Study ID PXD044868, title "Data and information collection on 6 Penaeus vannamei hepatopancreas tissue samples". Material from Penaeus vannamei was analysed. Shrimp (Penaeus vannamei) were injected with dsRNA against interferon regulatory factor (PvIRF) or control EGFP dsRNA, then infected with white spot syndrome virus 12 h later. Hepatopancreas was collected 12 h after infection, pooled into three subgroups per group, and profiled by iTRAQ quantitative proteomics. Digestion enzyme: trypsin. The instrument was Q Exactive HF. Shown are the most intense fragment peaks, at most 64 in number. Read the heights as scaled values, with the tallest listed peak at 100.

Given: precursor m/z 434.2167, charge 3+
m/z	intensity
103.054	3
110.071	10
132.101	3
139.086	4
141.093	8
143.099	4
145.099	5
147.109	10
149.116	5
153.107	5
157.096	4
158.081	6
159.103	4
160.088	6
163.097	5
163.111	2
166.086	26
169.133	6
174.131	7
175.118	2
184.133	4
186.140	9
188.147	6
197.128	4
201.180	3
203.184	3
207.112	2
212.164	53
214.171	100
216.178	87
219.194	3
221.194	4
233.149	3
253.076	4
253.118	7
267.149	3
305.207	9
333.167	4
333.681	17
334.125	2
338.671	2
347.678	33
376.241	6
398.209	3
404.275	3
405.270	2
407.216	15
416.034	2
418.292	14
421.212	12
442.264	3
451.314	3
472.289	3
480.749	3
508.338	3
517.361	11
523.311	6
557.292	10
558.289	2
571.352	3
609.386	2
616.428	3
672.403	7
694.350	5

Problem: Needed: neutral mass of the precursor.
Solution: The value is 1299.628 Da, the product of (m/z − 1.00728) and 3.

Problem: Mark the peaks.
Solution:
110.071,immonium H
166.086,y1
305.207,cleaved tag
338.671,b3-18^2+
347.678,b3^2+
421.212,b4^2+
442.264,b1
557.292,b2
694.350,b3

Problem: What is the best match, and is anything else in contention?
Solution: (itraq8)-HDHFFFF [probable]

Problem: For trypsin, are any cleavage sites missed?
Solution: Missed cleavages: none.

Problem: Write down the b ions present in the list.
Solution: b1, b2, b3 and b4.

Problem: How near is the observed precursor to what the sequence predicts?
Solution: The m/z calculates to 434.2187, so the error is -4.7 ppm.

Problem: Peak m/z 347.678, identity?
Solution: It is b3^2+ at m/z 347.678: the first 3 residues (HDH), charge 2+.